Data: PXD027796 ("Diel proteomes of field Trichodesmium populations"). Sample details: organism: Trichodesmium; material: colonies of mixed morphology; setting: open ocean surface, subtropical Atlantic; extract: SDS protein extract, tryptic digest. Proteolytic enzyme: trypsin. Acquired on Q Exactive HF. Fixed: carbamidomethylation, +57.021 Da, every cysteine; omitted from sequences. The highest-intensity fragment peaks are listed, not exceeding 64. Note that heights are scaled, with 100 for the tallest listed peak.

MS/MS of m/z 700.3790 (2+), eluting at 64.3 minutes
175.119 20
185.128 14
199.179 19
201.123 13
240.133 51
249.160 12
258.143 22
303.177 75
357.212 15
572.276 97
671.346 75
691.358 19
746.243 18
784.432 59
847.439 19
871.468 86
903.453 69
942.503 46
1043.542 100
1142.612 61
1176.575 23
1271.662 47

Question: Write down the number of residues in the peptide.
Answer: It has 14 residues.

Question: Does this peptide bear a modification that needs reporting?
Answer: No, there is none to report.

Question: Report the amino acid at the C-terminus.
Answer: Arginine, R.

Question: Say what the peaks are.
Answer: 175.119 [y1], 201.123 [int VT], 240.133 [b2-18], 258.143 [b2], 303.177 [y3], 357.212 [b3], 572.276 [y6], 671.346 [y7], 784.432 [y8], 871.468 [y9], 942.503 [y10], 1043.542 [y11], 1142.612 [y12], 1271.662 [y13]

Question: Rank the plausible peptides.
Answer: KEVTASLVGPDAGR (firm)

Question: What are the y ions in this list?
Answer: y1, y3, y6, y7, y8, y9, y10, y11, y12 and y13.

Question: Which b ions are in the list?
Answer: b2 and b3.

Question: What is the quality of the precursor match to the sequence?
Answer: The expected m/z is 700.3806, making the error -2.3 ppm.

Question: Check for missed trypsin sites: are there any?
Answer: Yes, 1; the enzyme did not cut after K1.